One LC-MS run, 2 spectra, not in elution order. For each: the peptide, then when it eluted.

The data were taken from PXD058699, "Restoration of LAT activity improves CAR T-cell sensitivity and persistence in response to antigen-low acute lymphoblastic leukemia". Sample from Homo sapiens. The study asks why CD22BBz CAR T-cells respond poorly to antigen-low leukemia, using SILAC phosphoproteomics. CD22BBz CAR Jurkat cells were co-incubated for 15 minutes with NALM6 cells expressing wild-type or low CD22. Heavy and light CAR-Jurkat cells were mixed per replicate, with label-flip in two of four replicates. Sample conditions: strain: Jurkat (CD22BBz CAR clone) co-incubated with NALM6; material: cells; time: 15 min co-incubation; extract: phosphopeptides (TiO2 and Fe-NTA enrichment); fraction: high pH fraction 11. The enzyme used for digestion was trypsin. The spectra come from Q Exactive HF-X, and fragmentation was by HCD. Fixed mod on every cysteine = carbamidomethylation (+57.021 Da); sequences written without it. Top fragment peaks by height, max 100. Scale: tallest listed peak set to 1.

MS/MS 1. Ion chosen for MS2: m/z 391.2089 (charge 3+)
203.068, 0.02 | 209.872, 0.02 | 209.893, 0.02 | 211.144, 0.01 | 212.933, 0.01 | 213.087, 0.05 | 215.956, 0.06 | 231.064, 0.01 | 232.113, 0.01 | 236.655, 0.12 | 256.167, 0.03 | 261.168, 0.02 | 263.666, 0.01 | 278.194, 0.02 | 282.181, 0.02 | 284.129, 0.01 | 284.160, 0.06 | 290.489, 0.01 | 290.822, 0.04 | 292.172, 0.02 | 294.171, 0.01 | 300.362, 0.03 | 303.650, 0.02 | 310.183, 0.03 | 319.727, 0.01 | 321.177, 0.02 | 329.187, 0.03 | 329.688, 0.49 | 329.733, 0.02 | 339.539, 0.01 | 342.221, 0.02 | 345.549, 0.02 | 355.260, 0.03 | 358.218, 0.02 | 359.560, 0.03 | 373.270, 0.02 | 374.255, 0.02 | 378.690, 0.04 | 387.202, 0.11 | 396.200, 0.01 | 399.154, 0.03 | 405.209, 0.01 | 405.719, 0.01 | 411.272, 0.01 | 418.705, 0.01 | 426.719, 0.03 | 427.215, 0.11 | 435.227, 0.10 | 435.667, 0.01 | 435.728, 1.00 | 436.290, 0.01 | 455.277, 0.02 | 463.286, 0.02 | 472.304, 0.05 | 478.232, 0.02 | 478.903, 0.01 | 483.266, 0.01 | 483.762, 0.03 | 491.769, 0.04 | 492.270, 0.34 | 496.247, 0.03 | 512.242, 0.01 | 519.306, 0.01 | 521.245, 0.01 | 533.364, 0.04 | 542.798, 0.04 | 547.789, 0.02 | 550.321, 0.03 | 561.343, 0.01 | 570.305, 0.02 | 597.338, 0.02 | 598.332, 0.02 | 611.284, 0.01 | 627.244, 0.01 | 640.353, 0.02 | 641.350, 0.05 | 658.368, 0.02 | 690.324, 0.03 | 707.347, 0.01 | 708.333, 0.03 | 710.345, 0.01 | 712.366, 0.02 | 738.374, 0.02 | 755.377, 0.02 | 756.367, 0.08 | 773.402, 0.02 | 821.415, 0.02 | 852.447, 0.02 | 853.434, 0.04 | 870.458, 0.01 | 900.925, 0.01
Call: STLPDADR[+6.0201]ER[+6.0201]
Reliability: 0.99
Peaks accounted for: 211.14 int. LP | 213.09 int. PD | 236.66 y3++ | 284.16 b3-H2O+ | 290.82 y7+++ | 292.17 y2-H2O+ | 294.17 y4++ | 310.18 y2+ | 321.18 y5-NH3++ | 329.69 y5++ | 378.69 y6-NH3++ | 387.20 y6++ | 399.15 int. PDAD | 426.72 y7-H2O++ | 427.22 y7-NH3++ | 435.73 y7++ | 455.28 y3-NH3+ | 472.30 y3+ | 483.27 y8-H2O++ | 483.76 y8-NH3++ | 492.27 y8++ | 496.25 b9++ | 542.80 y9++ | 570.31 y4-NH3+ | 640.35 y5-H2O+ | 658.37 y5+ | 756.37 y6-NH3+ | 773.40 y6+
RT (min): 29.5

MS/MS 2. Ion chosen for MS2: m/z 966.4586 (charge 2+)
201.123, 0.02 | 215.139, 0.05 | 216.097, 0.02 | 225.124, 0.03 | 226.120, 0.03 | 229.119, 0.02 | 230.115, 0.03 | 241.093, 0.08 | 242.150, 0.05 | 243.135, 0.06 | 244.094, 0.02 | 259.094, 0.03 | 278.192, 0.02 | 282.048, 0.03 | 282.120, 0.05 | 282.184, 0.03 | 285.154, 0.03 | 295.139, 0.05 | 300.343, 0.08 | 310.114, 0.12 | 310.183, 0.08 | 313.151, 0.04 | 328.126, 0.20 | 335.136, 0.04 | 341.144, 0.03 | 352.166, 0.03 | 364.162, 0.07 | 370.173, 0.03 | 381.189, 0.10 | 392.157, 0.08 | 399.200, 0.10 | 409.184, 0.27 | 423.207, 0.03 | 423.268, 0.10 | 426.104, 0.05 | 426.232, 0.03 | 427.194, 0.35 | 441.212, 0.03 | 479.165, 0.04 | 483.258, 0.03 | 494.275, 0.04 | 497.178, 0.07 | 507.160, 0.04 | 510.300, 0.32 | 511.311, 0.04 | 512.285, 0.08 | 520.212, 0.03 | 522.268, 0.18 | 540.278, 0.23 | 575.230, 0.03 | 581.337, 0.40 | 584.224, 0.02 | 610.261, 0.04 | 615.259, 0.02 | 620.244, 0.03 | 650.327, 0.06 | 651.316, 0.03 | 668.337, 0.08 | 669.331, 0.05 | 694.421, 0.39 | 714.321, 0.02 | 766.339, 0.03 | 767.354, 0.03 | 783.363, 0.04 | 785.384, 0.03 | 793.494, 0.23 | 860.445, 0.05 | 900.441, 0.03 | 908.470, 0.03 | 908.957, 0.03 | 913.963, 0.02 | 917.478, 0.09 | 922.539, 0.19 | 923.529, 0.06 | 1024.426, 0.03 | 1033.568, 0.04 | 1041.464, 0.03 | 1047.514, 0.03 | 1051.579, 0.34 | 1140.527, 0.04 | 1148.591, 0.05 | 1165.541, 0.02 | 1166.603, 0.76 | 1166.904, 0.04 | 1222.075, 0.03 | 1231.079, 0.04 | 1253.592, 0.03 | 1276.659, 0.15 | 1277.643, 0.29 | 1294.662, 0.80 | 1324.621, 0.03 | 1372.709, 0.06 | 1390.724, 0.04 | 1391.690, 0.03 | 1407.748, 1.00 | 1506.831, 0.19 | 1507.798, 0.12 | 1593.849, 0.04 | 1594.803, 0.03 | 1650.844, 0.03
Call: GGS[+79.9663]GSVLQDEEVLASLER[+6.0201]
Reliability: 0.98
Peaks accounted for: 201.12 int. SL | 215.14 int. LE-CO | 216.10 int. QD-CO | 225.12 int. LE-H2O | 229.12 int. EV | 241.09 b4-H3PO4+ | 242.15 int. LQ | 243.14 int. LE | 244.09 int. QD | 259.09 int. EE | 282.05 b3+ | 310.18 y2+ | 328.13 b5-H3PO4+ | 423.27 y3+ | 426.10 b5+ | 427.19 b6-H3PO4+ | 507.16 b6-H2O+ | 510.30 y4+ | 540.28 b7-H3PO4+ | 581.34 y5+ | 620.24 b7-H2O+ | 668.34 b8-H3PO4+ | 694.42 y6+ | 783.36 b9-H3PO4+ | 793.49 y7+ | 860.45 y16-H3PO4++ | 900.44 y16-H2O++ | 917.48 p-H3PO4++ | 922.54 y8+ | 1033.57 y9-H2O+ | 1051.58 y9+ | 1140.53 b12-H3PO4+ | 1148.59 y10-H2O+ | 1166.60 y10+ | 1276.66 y11-H2O+ | 1277.64 y11-NH3+ | 1294.66 y11+ | 1390.72 y12-NH3+ | 1407.75 y12+ | 1593.85 y14+
RT (min): 113.2